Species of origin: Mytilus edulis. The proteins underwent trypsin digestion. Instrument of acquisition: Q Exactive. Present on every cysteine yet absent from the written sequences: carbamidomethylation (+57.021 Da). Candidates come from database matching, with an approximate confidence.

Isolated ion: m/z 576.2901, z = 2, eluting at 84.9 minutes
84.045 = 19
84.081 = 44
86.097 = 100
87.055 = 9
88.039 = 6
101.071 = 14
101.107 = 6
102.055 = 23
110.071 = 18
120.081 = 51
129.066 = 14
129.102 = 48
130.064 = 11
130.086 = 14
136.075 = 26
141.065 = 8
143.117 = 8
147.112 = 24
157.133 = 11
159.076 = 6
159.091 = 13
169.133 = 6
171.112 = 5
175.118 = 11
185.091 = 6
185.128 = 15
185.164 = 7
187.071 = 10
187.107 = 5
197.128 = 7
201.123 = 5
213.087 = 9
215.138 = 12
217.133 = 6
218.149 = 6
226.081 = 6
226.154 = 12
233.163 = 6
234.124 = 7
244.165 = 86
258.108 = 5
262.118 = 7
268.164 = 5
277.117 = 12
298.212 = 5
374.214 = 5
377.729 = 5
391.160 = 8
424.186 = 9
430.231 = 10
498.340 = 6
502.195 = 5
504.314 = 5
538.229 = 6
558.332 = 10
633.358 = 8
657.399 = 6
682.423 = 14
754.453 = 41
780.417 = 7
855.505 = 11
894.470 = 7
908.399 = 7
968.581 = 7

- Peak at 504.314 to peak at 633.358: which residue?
  The peaks are 129.044 apart, matching glutamate (E) with residue mass 129.043.

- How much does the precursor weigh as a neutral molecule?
  1150.566 Da, the result of (m/z minus 1.00728) times 2.

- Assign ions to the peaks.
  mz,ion
147.112,y1
244.165,y2
504.314,y4
633.358,y5
894.470,y7
129.066,b2
258.108,b3
129.102,y1-H2O
130.086,y1-NH3
226.154,y2-H2O
502.195,b5-NH3
101.071,a2
391.160,ENF internal
424.186,FEF internal
538.229,NFEF internal
84.045,imm(E-H2O)
84.081,imm(K-NH3)
86.097,imm(L/I)
87.055,imm(N)
101.107,imm(K)
102.055,imm(E)
120.081,imm(F)

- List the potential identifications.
  AGENFEFIPK
Confidence: 99%

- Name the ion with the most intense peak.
  The peak at m/z 86.097 comes from imm(L/I), that is, the immonium ion of leucine or isoleucine.

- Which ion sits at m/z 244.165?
  m/z 244.165 corresponds to y2, i.e. the last 2 residues (PK), charge 1+.

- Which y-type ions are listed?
  y1, y2, y4, y5 and y7.